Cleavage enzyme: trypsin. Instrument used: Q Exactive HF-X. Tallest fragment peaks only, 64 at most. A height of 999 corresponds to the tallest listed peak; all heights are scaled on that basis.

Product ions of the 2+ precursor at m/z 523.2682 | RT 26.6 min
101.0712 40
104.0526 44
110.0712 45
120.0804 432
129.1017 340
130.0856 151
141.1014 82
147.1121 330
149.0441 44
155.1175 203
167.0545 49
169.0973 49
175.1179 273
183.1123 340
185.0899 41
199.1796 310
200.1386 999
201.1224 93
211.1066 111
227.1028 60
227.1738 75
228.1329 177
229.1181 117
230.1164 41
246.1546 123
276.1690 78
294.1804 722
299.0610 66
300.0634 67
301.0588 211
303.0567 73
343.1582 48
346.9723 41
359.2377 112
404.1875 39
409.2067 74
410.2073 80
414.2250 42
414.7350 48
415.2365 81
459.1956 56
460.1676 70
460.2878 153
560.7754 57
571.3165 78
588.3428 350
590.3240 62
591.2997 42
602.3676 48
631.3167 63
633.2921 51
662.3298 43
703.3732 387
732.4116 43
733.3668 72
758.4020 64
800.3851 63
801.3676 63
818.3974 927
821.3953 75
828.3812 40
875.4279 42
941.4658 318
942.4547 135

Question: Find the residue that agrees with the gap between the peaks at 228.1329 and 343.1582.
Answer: The gap comes to 115.0253. The residue that fits is aspartate (D), residue mass 115.0269.

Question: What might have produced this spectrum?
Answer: NLDDQTIAR (confidence 99%)

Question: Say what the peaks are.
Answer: 200.1386 = a_2 | 818.3974 = y_7 | 703.3732 = y_6 | 588.3428 = y_5 | 175.1179 = y_1 | 228.1329 = b_2 | 460.2878 = y_4 | 246.1546 = y_2 | 229.1181 = int. LD | 359.2377 = y_3 | 211.1066 = b_2-NH3 | 201.1224 = int. LD-CO | 571.3165 = y_5-NH3 | 460.1676 = int. DDQT | 801.3676 = y_7-NH3 | 343.1582 = b_3 | 101.0712 = Imm-Q

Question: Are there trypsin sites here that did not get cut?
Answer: No site was missed.

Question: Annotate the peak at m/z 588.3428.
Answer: m/z 588.3428 = y_5; the last 5 residues (QTIAR), charge 1+.

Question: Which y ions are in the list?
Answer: y1, y2, y3, y4, y5, y6 and y7.

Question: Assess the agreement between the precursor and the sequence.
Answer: From the calculated m/z, 523.2673, an error of +1.8 ppm follows.